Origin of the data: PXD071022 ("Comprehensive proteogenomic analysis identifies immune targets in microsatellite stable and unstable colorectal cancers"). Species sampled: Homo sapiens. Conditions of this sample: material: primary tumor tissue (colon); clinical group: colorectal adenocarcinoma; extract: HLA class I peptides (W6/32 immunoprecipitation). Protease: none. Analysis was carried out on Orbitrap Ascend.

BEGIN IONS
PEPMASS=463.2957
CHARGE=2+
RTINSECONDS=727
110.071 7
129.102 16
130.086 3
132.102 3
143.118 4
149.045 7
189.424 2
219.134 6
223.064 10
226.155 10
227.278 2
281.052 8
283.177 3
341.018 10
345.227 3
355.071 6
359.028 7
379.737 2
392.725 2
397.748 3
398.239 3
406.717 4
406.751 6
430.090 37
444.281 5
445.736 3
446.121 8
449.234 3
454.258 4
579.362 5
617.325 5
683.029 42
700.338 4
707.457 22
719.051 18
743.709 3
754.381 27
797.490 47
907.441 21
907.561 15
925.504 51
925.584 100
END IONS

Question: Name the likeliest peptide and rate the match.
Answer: KPGKAPKSL (99%)

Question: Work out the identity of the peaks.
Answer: y(1) = 132.102; y(2) = 219.134; y(4) = 444.281; y(8) = 797.490; b(2) = 226.155; b(3) = 283.177; b(6) = 579.362; b(7) = 707.457; b(8)(2+) = 397.748; b(7)-H2O(2+) = 345.227; p = 925.584